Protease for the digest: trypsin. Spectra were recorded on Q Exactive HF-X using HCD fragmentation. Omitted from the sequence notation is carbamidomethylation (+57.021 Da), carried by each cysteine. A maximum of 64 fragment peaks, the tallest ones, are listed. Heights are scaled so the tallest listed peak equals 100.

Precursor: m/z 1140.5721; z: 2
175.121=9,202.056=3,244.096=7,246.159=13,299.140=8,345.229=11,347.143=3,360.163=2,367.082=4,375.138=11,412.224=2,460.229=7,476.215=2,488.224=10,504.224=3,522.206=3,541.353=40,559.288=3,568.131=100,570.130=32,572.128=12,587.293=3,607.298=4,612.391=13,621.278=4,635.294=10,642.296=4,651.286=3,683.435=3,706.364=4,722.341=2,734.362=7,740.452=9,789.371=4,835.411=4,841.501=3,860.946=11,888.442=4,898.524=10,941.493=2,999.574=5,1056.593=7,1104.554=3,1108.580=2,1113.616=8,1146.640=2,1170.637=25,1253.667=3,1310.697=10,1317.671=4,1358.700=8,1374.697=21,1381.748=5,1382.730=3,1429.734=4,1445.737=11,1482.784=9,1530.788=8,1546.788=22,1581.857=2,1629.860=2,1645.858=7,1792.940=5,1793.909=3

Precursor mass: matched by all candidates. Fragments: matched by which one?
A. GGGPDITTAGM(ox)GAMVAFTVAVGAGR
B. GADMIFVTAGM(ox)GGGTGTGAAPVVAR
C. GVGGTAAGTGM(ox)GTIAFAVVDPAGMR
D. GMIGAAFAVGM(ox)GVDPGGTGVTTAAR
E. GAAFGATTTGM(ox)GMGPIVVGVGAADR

Answer: B (GADMIFVTAGM(ox)GGGTGTGAAPVVAR). b and y ions matched in the spectrum: 1 for A, 23 for B, 1 for C, 2 for D and 2 for E.

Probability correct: 99%
Explained peaks:
175.121  y1
246.159  y2
345.229  y3
541.353  y5
612.391  y6
683.435  y7
740.452  y8
841.501  y9
898.524  y10
999.574  y11
1056.593  y12
1113.616  y13
1170.637  y14
1317.671  y15
1374.697  y16
1445.737  y17
1546.788  y18
1645.858  y19
1792.940  y20
244.096  b3
375.138  b4
488.224  b5
635.294  b6
734.362  b7
835.411  b8
1253.667  y15-CH4SO
1310.697  y16-CH4SO
1482.784  y18-CH4SO
1581.857  y19-CH4SO
888.442  b9-H2O
347.143  a4
460.229  a5
607.298  a6
706.364  a7
1108.580  parent-CH4SO++
360.163  DMI internal